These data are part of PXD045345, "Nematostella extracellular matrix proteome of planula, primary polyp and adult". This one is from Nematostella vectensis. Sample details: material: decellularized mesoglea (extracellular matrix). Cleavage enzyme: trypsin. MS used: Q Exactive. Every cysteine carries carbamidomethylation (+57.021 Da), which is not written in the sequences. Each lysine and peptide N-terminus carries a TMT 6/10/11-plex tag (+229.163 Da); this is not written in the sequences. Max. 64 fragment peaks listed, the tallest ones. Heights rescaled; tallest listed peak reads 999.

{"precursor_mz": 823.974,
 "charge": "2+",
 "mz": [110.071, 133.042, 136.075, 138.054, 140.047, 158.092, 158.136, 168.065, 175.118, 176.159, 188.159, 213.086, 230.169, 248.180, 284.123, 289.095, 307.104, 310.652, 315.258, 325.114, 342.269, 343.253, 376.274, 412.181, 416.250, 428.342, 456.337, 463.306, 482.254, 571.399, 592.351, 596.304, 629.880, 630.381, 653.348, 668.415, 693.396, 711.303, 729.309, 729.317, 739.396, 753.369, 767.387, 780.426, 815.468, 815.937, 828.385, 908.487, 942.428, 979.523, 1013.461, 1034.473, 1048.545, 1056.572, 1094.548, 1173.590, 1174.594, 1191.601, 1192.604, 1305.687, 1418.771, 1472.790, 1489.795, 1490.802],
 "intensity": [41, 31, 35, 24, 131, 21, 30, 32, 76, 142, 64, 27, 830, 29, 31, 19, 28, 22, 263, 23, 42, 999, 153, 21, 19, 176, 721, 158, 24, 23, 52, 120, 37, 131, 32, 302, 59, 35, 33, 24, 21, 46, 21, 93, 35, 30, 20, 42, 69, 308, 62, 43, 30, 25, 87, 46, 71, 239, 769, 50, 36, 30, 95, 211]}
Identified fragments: 213.086 (int. PN(deam)), 230.169 (whole tag), 284.123 (int. PN(deam)A), 315.258 (a1), 343.253 (b1), 376.274 (y1), 412.181 (int. PN(deam)AQ), 428.342 (a2), 456.337 (b2), 463.306 (y2), 592.351 (y3), 596.304 (y9 2+), 668.415 (b4), 693.396 (y4), 780.426 (y5), 908.487 (y6), 979.523 (y7), 1094.548 (y8), 1173.590 (y9-H2O), 1191.601 (y9)
Peptide: LIPN(deam)AQSTESK 99%
Modifications: deamidation on N4 | Formula: C66[13C]8H125N15[15N]2O24 | Explained intensity: 63% | Bond coverage: 10 of 10 | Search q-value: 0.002 | Protein's organism: Nematostella vectensis | Measured neutral mass: 1645.933 Da | Order not fixed by the main ion series: none